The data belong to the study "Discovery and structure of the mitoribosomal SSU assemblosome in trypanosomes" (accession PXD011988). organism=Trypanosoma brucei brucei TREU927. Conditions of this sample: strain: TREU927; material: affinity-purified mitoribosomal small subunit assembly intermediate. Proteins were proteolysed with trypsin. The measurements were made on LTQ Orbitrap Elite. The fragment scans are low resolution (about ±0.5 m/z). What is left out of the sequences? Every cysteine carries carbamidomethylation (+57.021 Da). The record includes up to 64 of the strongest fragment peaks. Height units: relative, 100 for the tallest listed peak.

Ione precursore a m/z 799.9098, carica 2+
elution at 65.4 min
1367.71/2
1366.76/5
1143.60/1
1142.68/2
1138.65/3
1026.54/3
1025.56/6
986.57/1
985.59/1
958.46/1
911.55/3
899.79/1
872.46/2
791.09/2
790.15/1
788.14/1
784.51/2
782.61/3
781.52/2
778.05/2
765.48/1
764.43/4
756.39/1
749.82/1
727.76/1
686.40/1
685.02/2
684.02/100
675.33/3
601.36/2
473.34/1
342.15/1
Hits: {"TMPMLNFYQNVLK": 0.99}
PTMs: none
Formula: C73H115N17O19S2
Precursor error: +3.4 ppm
Share of listed intensity explained: 80%
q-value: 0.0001
From protein: Uncharacterized protein (Tb08.5H5.480, Q57UJ2)
Species: Trypanosoma brucei
Neutral mass: 1597.805 Da
Stretches of unproven order: T1-M2, P3-M4, N10-K13
Peak assignments:
* 684.02 = y11^2
* 1025.56 = y8
* 1366.76 = y11
* 764.43 = y6
* 911.55 = y7
* 1026.54 = y8+i
* 1138.65 = y9
* 1367.71 = y11+i
* 601.36 = y5
* 473.34 = y4
* 765.48 = y6+i